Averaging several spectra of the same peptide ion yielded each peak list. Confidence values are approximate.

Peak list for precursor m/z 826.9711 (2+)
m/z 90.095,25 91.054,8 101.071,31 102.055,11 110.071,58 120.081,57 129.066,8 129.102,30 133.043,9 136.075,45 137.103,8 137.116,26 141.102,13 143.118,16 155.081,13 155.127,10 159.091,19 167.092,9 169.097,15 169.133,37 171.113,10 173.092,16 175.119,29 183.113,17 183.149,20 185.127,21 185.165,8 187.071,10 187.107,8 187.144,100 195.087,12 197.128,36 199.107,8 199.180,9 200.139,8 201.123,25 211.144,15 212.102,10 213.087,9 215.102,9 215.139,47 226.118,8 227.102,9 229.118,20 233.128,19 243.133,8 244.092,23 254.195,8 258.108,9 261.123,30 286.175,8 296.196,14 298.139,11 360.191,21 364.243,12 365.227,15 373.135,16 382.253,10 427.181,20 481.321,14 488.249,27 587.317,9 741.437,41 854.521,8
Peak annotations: 187.144 [a2], 215.139 [b2], 136.075 [immonium Y], 741.437 [y6], 197.128 [b2-H2O], 101.071 [immonium Q], 488.249 [internal-PYVQ], 137.116 [y1-H2O], 360.191 [internal-PYV], 373.135 [internal-DQE], 365.227 [y3-NH3], 296.196 [b3-H2O], 481.321 [y4], 364.243 [y3-H2O], 102.055 [immonium E], 155.127 [y1], 382.253 [y3], 587.317 [internal-PYVQV], 854.521 [y7], 254.195 [y2]
Candidate sequences:
#1 TIVDQELLPYVQVK[Label:13C(6)15N(2)], probability 99%
Formula: C70[13C]6H125N15[15N]2O23
Calculated mass: 1651.9276 Da
Intensity explained: 41%
Cleavages seen: 7 of 13
Source protein: Intermembrane phospholipid transport system binding protein MlaC (mlaC, P0ADV7)
Organism: Escherichia coli
Residues the ladder does not order: T1-I2, V3-L7, P9-Y10

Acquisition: The origin of the sample is Escherichia coli. Peptides were fragmented with HCD.